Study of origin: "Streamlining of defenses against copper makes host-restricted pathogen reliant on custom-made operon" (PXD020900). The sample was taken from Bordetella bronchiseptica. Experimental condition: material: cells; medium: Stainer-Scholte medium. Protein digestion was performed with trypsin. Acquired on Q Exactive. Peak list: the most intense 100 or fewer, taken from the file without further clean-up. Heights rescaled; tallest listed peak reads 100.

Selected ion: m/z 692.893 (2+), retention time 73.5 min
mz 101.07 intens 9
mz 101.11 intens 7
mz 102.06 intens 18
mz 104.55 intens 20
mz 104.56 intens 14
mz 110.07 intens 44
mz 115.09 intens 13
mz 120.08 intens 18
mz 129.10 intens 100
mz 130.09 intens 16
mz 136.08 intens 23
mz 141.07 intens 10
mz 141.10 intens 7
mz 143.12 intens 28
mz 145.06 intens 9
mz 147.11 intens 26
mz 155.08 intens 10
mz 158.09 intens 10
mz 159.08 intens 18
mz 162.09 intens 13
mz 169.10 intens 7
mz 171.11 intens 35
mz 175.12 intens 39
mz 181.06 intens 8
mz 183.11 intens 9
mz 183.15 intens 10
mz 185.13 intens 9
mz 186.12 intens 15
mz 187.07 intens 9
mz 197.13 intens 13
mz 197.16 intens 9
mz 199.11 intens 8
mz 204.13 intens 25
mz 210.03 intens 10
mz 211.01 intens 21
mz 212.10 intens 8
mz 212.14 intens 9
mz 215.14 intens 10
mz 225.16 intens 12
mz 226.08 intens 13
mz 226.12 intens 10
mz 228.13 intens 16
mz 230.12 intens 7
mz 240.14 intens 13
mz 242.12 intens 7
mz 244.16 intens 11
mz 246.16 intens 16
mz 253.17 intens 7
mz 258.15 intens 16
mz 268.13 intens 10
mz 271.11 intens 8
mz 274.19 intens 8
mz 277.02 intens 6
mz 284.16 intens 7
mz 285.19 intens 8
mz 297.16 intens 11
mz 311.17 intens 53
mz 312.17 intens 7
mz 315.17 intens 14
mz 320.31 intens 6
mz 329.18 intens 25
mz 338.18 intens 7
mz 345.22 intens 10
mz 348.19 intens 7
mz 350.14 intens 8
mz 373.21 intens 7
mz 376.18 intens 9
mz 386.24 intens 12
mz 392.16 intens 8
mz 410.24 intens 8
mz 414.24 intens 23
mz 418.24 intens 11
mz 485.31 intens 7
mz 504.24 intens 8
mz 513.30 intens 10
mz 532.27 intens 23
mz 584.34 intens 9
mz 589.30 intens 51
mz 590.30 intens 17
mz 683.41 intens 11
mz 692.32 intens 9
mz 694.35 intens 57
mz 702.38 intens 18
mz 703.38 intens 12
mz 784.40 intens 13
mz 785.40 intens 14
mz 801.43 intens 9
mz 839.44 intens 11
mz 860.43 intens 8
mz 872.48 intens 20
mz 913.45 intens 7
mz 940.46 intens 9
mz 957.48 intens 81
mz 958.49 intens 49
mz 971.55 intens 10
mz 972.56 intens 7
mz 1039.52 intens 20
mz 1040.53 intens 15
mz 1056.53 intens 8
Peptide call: KGEVVAVIGPSGSGK, 0.99
Chemical formula: C60H105N17O20
Calculated mass: 1383.7722 Da
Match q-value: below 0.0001
Protein: ABC transporter, ATP-binding protein (L490_2607, A0ABR4RF39)
Taxon: Bordetella bronchiseptica
Observed mass: 1383.771 Da
Order not fixed by the main ion series: K1-G2, P10-S11, G12-S13
Peaks accounted for: 129.10: y1-H2O; 589.30: y7; 147.11: y1; 204.13: y2; 532.27: y6; 414.24: b4; 872.48: y10; 102.06: Imm-E; 702.38: y8; 590.30: y7 isotope; 130.09: y1-NH3; 186.12: b2; 315.17: b3; 703.38: y8 isotope; 683.41: b7; 297.16: b3-H2O; 971.55: y11; 513.30: b5; 584.34: b6; 348.19: y4; 169.10: b2-NH3; 972.56: y11 isotope; 242.12: internal GPS; 485.31: a5; 101.11: a1